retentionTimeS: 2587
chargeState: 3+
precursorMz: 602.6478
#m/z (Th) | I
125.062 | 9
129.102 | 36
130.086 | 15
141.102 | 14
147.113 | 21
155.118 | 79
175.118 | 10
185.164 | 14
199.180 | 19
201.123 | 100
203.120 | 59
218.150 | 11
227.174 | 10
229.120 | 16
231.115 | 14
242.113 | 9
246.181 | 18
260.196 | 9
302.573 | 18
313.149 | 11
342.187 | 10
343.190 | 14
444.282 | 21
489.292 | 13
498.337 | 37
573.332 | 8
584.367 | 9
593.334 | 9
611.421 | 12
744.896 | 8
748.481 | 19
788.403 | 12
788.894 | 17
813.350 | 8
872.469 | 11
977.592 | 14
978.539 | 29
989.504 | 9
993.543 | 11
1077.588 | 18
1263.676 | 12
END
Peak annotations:
  129.102 y1-H2O
  130.086 y1-NH3
  147.113 y1
  203.120 a2
  231.115 b2
  242.113 internal-SGP
  246.181 y2
  313.149 internal-SGPA
  444.282 y4
  573.332 y5
  744.896 y13²⁺
  788.403 y14²⁺
  978.539 y8
  1077.588 y9
  1263.676 y10
Peptide call: VMSGPAWVNYKEPTVK
Confidence: almost certain
Runners-up: n/a
Modifications: none; Formula: C83H128N20O23S; Species: Aspergillus brasiliensis; Stretches of unproven order: V1-M2, G4-A6, N9-K11, P13-T14

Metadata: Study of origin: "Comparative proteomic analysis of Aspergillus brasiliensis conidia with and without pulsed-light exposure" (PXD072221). Sample: Aspergillus brasiliensis CBS 101740. The sample: strain: CBS 101740; material: conidia; treatment: pulsed light; dose: 1.24 J/cm2. Cleaved with trypsin. Source instrument: Q Exactive HF.